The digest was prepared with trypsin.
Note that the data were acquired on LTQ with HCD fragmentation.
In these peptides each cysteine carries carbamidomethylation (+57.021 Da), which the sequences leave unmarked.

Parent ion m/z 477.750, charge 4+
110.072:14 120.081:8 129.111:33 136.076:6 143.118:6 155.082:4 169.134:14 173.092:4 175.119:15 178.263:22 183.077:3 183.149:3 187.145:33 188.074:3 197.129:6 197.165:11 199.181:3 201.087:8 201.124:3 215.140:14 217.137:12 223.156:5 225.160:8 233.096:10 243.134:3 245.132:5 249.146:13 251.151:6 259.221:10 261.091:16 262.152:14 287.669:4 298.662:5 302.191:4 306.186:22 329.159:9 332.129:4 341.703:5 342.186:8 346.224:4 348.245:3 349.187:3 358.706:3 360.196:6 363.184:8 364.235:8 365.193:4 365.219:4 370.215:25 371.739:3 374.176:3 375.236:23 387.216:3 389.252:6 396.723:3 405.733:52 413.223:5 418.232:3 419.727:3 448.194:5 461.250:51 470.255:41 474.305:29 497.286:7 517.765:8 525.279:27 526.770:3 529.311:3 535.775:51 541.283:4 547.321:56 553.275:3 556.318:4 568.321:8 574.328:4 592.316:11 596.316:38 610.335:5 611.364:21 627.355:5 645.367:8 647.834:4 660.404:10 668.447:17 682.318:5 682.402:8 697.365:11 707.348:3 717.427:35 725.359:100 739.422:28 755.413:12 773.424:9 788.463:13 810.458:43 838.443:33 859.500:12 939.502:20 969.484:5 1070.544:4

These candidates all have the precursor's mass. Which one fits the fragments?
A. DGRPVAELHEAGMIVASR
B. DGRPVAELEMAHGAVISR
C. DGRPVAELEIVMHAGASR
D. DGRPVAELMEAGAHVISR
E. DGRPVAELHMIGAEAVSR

Candidate D, DGRPVAELMEAGAHVISR.

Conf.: secure
Interpreted peaks: 110.072 = immonium H, 169.134 = internal-PV-CO, 173.092 = internal-AE-CO, 175.119 = y1, 183.077 = internal-AE-H2O, 197.129 = internal-PV, 201.087 = internal-AE, 201.124 = internal-IS, 215.140 = internal-EL-CO, 217.137 = internal-LM-CO, 233.096 = internal-ME-CO, 243.134 = internal-EL, 245.132 = internal-LM, 261.091 = internal-ME, 262.152 = y2, 298.662 = b6 2+, 306.186 = y5 2+, 329.159 = b3, 332.129 = internal-MEA, 341.703 = y6 2+, 363.184 = b7 2+, 365.193 = internal-GAHV, 370.215 = y7 2+, 374.176 = internal-ELM, 375.236 = y3, 405.733 = y8 2+, 419.727 = b8 2+, 461.250 = y9-H2O 2+, 470.255 = y9 2+, 474.305 = y4, 497.286 = a5, 525.279 = b5, 526.770 = y10-H2O 2+, 535.775 = y10 2+, 568.321 = a6, 592.316 = y11 2+, 596.316 = b6, 611.364 = y5, 647.834 = y12-H2O 2+, 682.402 = y6, 697.365 = a7, 707.348 = b7-H2O, 725.359 = b7, 739.422 = y7, 810.458 = y8, 838.443 = b8, 939.502 = y9, 969.484 = b9, 1070.544 = y10